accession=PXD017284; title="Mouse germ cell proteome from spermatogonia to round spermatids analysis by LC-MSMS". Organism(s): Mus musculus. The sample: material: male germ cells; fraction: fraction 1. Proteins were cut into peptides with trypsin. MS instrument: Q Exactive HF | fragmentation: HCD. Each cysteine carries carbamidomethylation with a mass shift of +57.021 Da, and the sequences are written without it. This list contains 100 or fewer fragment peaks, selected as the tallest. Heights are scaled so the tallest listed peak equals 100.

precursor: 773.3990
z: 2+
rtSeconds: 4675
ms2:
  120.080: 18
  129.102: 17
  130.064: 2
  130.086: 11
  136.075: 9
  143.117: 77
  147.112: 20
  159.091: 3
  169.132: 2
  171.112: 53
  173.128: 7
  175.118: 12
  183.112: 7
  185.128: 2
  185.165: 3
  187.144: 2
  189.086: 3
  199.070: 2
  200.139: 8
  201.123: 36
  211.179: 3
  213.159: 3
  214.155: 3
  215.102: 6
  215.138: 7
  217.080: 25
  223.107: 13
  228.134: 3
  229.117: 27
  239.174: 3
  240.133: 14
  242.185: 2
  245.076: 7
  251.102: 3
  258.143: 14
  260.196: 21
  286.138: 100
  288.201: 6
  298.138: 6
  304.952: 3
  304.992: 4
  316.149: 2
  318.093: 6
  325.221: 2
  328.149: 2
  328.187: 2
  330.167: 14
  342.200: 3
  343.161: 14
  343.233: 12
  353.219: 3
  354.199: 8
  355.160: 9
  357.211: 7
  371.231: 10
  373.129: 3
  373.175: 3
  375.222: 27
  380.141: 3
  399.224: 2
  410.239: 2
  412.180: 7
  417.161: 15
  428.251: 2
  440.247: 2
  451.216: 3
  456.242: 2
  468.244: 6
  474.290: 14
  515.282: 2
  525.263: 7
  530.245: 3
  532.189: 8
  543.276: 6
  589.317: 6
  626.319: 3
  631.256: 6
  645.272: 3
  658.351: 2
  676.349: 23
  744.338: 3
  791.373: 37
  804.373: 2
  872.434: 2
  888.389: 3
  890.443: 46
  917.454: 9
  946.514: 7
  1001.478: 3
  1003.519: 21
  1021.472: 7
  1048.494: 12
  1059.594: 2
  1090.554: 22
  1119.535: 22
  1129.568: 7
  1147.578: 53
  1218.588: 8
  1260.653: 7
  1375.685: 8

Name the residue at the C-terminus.
Lysine, K.

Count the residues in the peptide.
15 amino acid residues.

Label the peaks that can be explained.
147.112 (y1 +K), 260.196 (y2 +L), 375.222 (y3 +D), 474.290 (y4 +V), 589.317 (y5 +D), 676.349 (y6 +S), 791.373 (y7 +D), 890.443 (y8 +V), 1003.519 (y9 +L), 1090.554 (y10 +S), 1147.578 (y11 +G), 1260.653 (y12 +L), 1375.685 (y13 +D), 171.112 (b2 +GI), 286.138 (b3 +D), 399.224 (b4 +L), 456.242 (b5 +G), 543.276 (b6 +S), 129.102 (y1-H2O), 130.086 (y1-NH3), 242.185 (y2-H2O), 357.211 (y3-H2O), 872.434 (y8-H2O), 1129.568 (y11-H2O), 525.263 (b6-H2O), 143.117 (a2), 258.143 (a3), 428.251 (a5), 515.282 (a6), 173.128 (int. SL-CO), 183.112 (int. SL-H2O), 185.165 (int. LV-CO), 201.123 (int. SL), 213.159 (int. LV), 215.102 (int. VD), 229.117 (int. ID), 318.093 (int. DSD), 328.187 (int. LVD), 342.200 (int. IDL), 417.161 (int. VDSD)

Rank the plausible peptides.
GIDLGSLVDSDVDLK
Match confidence: very high